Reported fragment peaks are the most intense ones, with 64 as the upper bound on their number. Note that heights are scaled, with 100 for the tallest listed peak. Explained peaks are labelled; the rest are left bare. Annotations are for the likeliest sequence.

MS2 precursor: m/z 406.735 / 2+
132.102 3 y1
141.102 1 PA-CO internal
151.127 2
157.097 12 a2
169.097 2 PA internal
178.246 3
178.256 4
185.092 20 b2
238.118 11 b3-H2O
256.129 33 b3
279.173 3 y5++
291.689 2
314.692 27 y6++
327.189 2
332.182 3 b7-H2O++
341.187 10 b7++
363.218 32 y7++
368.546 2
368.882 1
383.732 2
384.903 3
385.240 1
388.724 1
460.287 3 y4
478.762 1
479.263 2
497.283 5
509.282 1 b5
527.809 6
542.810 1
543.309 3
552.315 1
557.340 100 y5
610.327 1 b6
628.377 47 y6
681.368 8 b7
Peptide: SPAPRTAL
Probability correct: 0.99
PTMs: none
Chemical formula: C35H61N11O11
Calculated mass: 811.4552 Da
Matched intensity: 88%
Backbone bonds with an ion: 7 of 7
Source protein: Tumor necrosis factor receptor superfamily member 13C (TNFRSF13C, Q96RJ3)
Species: Homo sapiens
Precursor neutral mass: 811.455 Da
Stretches of unproven order: none

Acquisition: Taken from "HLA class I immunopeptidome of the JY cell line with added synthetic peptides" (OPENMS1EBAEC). Sample from Homo sapiens. The sample: strain: JY cell line. Digestion: none; peptides measured without protease treatment. These are CID spectra.